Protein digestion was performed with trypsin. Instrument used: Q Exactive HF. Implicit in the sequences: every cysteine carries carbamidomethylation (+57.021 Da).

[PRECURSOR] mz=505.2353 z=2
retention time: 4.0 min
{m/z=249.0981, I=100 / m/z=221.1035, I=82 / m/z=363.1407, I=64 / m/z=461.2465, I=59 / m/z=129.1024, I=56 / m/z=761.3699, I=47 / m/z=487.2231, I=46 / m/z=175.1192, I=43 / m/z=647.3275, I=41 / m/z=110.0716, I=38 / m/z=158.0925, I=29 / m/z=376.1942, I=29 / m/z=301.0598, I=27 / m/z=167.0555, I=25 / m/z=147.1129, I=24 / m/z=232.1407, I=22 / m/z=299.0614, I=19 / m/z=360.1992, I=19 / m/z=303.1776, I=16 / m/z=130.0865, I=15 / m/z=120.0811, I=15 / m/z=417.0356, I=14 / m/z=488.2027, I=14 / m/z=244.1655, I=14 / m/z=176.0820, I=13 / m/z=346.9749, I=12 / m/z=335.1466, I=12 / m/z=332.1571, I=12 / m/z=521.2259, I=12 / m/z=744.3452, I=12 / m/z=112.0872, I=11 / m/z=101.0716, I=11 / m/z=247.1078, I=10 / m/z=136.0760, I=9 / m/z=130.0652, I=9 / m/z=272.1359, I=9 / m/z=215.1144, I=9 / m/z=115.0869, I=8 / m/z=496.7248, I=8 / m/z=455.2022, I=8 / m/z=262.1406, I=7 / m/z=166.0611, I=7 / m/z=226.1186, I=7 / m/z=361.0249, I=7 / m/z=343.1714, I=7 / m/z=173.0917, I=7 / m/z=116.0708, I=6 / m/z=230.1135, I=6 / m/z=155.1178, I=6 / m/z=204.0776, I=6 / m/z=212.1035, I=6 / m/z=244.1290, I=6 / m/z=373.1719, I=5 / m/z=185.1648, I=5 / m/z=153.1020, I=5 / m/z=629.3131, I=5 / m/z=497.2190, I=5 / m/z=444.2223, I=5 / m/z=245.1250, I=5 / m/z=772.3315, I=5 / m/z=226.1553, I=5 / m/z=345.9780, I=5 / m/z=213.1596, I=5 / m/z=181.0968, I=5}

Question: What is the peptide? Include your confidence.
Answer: (-17.03)-QHNWTQGR
How sure: 99%

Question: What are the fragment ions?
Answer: 101.0716: imm. Q; 110.0716: imm. H; 112.0872: imm. R-NH3; 158.0925: y1-NH3; 175.1192: y1; 212.1035: int. TQ-H2O; 215.1144: y2-NH3; 221.1035: a2; 230.1135: int. TQ; 232.1407: y2; 249.0981: b2; 335.1466: a3; 343.1714: y3-NH3; 360.1992: y3; 363.1407: b3; 444.2223: y4-NH3; 461.2465: y4; 496.7248: parent-NH3 2+; 629.3131: y5-H2O; 647.3275: y5; 744.3452: y6-NH3; 761.3699: y6